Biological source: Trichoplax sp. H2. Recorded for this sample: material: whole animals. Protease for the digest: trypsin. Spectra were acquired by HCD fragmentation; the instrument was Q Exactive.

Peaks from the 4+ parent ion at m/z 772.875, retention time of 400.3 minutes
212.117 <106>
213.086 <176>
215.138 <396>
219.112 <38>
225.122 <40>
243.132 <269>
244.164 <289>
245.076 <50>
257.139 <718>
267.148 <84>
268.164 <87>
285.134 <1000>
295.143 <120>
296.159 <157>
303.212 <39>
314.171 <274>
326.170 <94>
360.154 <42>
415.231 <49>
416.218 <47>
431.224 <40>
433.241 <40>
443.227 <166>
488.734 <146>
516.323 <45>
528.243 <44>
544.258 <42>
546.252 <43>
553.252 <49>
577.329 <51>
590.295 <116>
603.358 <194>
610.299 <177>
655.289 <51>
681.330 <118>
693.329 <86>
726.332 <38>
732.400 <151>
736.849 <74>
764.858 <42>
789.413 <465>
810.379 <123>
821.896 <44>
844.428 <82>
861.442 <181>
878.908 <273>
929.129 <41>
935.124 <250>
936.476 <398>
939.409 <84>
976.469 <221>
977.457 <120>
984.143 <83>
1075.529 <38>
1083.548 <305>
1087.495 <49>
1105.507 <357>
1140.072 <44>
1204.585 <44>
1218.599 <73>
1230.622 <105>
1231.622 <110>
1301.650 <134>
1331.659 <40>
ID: HFPDLAEEAFDKQIDLIEDEESNVRK at M+1 - 85%
Formula: C135H207N35O48
Calculated mass: 3086.4833 Da
Explained intensity: 65%
Cleavages seen: 17 of 25
From protein: Apoptosis inhibitor 5 (TRIADDRAFT_62351, B3SDJ2)
Location: 57-82
Precursor neutral mass: 3087.471 Da (M+1 peak)
Peaks accounted for: 303.21 -> y(2)+, 516.32 -> y(4)+, 603.36 -> y(5)+, 732.40 -> y(6)+, 861.44 -> y(7)+, 431.22 -> y(7)++, 976.47 -> y(8)+, 488.73 -> y(8)++, 1105.51 -> y(9)+, 553.25 -> y(9)++, 1218.60 -> y(10)+, 1331.66 -> y(11)+, 844.43 -> y(14)++, 935.12 -> y(24)+++, 984.14 -> y(25)+++, 285.13 -> b(2)+, 610.30 -> b(5)+, 681.33 -> b(6)+, 810.38 -> b(7)+, 939.41 -> b(8)+, 764.86 -> b(13)++, 878.91 -> b(15)++, 1087.50 -> y(9)-H2O+, 544.26 -> y(9)-H2O++, 257.14 -> a(2)+, 213.09 -> internal PD, 215.14 -> internal IE-CO, 219.11 -> internal AF, 225.12 -> internal IE-H2O, 243.13 -> internal IE, 245.08 -> internal ED, 296.16 -> internal LAE-H2O, 314.17 -> internal LAE, 326.17 -> internal PDL, 360.15 -> internal FPD, 655.29 -> internal PDLAEE